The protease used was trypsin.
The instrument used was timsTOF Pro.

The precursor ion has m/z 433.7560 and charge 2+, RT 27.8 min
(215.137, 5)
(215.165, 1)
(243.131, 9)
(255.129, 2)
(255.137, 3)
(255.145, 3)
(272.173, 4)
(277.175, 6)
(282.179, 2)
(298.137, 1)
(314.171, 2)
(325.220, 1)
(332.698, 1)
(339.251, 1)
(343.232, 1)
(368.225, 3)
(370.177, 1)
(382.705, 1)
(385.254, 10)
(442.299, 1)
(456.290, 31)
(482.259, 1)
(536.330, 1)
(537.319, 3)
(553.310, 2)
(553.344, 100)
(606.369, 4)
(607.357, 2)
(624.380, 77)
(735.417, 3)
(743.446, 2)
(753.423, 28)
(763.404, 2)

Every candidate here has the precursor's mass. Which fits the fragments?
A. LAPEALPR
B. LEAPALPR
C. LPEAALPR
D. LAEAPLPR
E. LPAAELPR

Candidate B. Matched b and y ions: 6 for A, 10 for B, 5 for C, 7 for D and 5 for E.

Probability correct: 99%
Peak labels: y2 (272.173); y3 (385.254); y4 (456.290); y5 (553.344); y5 2+ (277.175); y6 (624.380); y7 (753.423); b2 (243.131); b3 (314.171); b5 (482.259); y2-NH3 (255.145); y3-NH3 (368.225); y6-NH3 (607.357); y7-H2O (735.417); a2 (215.137); internal PAL (282.179); internal EAP (298.137)